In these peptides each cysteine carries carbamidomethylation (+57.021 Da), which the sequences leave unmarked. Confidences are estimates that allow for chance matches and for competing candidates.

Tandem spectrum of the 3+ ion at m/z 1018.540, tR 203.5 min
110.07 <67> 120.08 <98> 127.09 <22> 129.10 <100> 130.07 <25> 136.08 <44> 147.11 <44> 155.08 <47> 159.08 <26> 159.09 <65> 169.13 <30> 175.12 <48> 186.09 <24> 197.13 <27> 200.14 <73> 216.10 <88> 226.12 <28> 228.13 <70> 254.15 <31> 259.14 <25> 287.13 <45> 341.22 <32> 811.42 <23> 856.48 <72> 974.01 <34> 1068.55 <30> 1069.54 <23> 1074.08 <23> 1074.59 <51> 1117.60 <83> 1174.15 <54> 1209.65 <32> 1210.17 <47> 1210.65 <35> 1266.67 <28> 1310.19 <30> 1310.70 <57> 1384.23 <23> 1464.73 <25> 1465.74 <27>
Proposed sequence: TGGAFSNALSSLNVLRPGEIPDAAFIHAAR selected as M+1 (prob. 90%)
Molecular formula: C135H214N40O41
Theoretical neutral mass: 3051.5890 Da
Explained intensity: 64%
Bonds covered: 15 of 29
Protein match: PAX3- and PAX7-binding protein 1 (PAXBP1, Q9Y5B6)
Measured neutral mass: 3052.598 Da (M+1 peak)
Fragment matches:
175.12: y1 +R
856.48: y8
1068.55: y10 +PD
1310.70: y12 +EI
1464.73: y14 +PG
974.01: y18^2
1074.08: y20^2 +SL
1117.60: y21^2 +S
1174.15: y22^2 +L
1209.65: y23^2 +A
1266.67: y24^2 +N
1310.19: y25^2 +S
159.08: b2 +TG
216.10: b3 +G
287.13: b4 +A
259.14: a4
127.09: PG-28 internal
155.08: PG internal
186.09: NA internal
200.14: LN-28 internal
228.13: LN internal
110.07: immonium H
120.08: immonium F
1465.74: y14 iso1

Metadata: The sample originates from Homo sapiens. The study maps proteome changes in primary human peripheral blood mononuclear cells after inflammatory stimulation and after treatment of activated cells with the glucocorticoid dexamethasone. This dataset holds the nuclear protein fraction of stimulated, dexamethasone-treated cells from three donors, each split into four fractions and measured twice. The sample: material: peripheral blood mononuclear cells; treatment: inflammatory stimulation plus dexamethasone; extract: nuclear proteins; method: Q Exactive LC-MS/MS. Proteins were digested with trypsin. Ions fragmented via HCD.